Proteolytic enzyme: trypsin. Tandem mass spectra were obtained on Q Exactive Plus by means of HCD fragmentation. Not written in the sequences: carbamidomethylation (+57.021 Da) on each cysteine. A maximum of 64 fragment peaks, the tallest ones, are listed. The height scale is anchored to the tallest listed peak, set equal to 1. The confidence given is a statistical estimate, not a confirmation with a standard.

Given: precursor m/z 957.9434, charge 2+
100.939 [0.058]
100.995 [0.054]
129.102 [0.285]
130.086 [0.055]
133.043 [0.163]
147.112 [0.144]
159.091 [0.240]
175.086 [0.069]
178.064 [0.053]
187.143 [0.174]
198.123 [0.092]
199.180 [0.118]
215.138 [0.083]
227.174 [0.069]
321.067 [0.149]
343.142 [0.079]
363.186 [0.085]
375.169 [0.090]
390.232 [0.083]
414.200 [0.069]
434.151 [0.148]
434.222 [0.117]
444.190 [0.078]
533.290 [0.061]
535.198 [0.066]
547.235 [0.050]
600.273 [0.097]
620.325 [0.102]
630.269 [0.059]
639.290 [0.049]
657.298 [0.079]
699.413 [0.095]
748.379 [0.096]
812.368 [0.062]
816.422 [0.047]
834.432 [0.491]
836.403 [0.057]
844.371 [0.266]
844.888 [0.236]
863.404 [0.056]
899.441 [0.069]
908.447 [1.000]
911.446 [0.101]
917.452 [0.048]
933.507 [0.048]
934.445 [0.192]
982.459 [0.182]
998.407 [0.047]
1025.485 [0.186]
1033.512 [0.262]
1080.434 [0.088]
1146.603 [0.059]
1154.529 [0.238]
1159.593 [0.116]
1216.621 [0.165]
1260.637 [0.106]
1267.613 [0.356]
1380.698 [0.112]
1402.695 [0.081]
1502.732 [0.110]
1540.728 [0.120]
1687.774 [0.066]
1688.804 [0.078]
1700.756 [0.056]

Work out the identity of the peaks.
147.112 is y1 +K; 390.232 is y4 +SGV; 620.325 is y6 +TE; 748.379 is y7 +Q; 911.446 is y8 +Y; 1025.485 is y9 +N; 1154.529 is y10 +E; 1267.613 is y11 +L; 1380.698 is y12 +I; 1540.728 is y13 +C; 1700.756 is y14 +C; 215.138 is b2 +TI; 375.169 is b3 +C; 535.198 is b4 +C; 129.102 is y1-H2O; 130.086 is y1-NH3; 630.269 is b5-H2O; 187.143 is a2; 434.151 is internal ICC; 547.235 is internal ICCI; 133.043 is C(cam) immonium

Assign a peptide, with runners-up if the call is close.
TICCILENYQTESGVK
Confidence in the match: 90%
Probable co-eluting peptide: IIWGGQNIVANDATSEVK (2+, m/z 958.00): 227.174 is b2; 863.404 is y8; 934.445 is y9; 1033.512 is y10; 1146.603 is y11; 1260.637 is y12; 1502.732 is y15